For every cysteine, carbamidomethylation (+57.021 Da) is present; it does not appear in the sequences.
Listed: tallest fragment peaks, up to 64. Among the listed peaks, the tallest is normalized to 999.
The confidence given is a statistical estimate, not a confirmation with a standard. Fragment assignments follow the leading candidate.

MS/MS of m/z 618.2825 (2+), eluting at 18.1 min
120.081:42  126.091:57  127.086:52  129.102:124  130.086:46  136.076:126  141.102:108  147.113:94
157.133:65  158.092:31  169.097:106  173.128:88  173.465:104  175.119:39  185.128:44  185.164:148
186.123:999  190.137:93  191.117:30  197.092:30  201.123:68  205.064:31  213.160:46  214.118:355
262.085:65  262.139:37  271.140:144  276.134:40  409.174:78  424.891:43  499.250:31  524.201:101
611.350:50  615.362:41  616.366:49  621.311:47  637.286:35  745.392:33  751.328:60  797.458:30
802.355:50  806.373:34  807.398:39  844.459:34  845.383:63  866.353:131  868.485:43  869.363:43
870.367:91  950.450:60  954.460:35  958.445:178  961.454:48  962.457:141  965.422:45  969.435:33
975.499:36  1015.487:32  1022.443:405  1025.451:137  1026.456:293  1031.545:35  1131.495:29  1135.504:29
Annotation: 147.113 y1 +K; 262.139 y2 +D; 409.174 y3 +M[Oxidation]; 524.201 y4 +D; 637.286 y5 +I; 751.328 y6 +N; 866.353 y7 +D; 965.422 y8 +V; 1022.443 y9 +G; 214.118 b2 +NV; 271.140 b3 +G; 129.102 y1-H2O; 130.086 y1-NH3; 802.355 y7-CH4SO; 958.445 y9-CH4SO; 197.092 b2-NH3; 1025.451 b10-CH4SO; 186.123 a2
Best candidate: NVGVDNIDM[Oxidation]DK
Confidence in the match: secure, 99%
Runners-up: none in contention
Formula: C49H82N14O21S
Monoisotopic mass: 1234.5500 Da
Intensity explained: 52%
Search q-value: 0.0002
Observed mass: 1234.550 Da

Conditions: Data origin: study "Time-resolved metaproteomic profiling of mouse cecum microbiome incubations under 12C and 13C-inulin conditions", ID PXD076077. The digesting enzyme was trypsin. Fragmentation was carried out by HCD, with Orbitrap Fusion as the instrument.